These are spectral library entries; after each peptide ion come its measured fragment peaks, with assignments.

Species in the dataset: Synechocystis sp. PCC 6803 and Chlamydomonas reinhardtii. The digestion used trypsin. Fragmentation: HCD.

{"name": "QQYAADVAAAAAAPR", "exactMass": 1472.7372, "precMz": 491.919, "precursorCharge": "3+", "peakList": {"143.081": [184, "internal AA"],"175.118": [153, "y1"],"189.127": 97,"200.751": 94,"209.838": 115,"216.667": 100,"218.045": 99,"226.269": 999,"226.285": 367,"237.770": 90,"238.476": 83,"241.169": 90,"255.145": [188, "y2-NH3"],"263.965": 89,"343.208": [277, "y3"],"389.182": 101,"403.161": [202, "b3-NH3"],"414.244": [590, "y4"],"422.178": 94,"424.201": 210,"440.250": 118,"454.190": 113,"474.196": [166, "b4-NH3"],"477.241": 259,"485.281": [869, "y5"],"556.318": [691, "y6"],"557.312": 103,"627.353": [564, "y7"],"659.274": [193, "b6-H2O"],"677.286": [365, "b6"],"698.388": [152, "y8"],"758.346": [122, "b7-H2O"],"776.358": [212, "b7"],"924.504": 106,"957.477": 104,"969.828": 105,"1017.466": 116,"1402.429": 108}}
Assignment confidence: near certain, 99%

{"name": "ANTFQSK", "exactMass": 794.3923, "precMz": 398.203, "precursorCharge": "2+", "peakList": {"127.075": 113,"129.102": [190, "y1-H2O"],"135.784": 98,"141.066": 465,"145.309": 110,"147.113": [126, "y1"],"159.441": 108,"169.060": [217, "b2-NH3"],"186.087": [272, "b2"],"204.443": 110,"219.461": 103,"226.275": 999,"234.145": [335, "y2"],"331.169": 222,"344.193": [149, "y3-H2O"],"345.177": [188, "y3-NH3"],"353.680": [179, "y6-H2O 2+"],"362.203": [133, "y3"],"371.169": 112,"509.270": [222, "y4"],"517.826": 103,"610.319": [401, "y5"],"657.159": 114,"707.330": [129, "y6-NH3"],"724.363": [102, "y6"],"735.631": 99}}
Assignment confidence: near certain, 99%

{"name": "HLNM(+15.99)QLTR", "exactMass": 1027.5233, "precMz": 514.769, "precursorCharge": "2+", "peakList": {"138.066": 91,"175.118": [144, "y1"],"178.134": 82,"186.618": 38,"223.155": [708, "a2"],"226.275": 511,"243.489": 43,"251.150": [521, "b2"],"276.166": [46, "y2"],"347.181": [94, "b3-H2O"],"365.193": [46, "b3"],"375.062": 36,"389.249": [42, "y3"],"409.484": 47,"443.028": 43,"473.766": 56,"474.257": 76,"482.769": [598, "parent-CH4SO 2+"],"506.259": [89, "parent-NH3 2+"],"517.307": [61, "y4"],"600.346": [174, "y5-CH4SO"],"664.341": [60, "y5"],"697.361": 47,"714.387": [999, "y6-CH4SO"],"778.384": [352, "y6"],"827.471": [634, "y7-CH4SO"],"891.469": [248, "y7"],"967.167": 49}}
Assignment confidence: near certain, 99%

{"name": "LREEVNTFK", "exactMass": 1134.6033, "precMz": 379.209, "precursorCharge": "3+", "peakList": {"120.081": [225, "imm. F"],"129.103": [210, "y1-H2O"],"132.820": 110,"136.075": 108,"136.649": 90,"147.113": [299, "y1"],"148.189": 103,"221.129": 126,"226.268": 700,"226.283": 488,"253.167": [170, "b2-NH3"],"282.167": 104,"291.948": 93,"294.181": [157, "y2"],"356.151": 140,"360.030": 85,"395.229": [160, "y3"],"399.236": [99, "b3"],"427.531": 106,"459.485": 98,"492.247": [106, "y4-NH3"],"499.244": 97,"500.282": [397, "a4"],"509.270": [325, "y4"],"528.277": [999, "b4"],"627.343": [153, "b5"]}}
Assignment confidence: near certain, 99%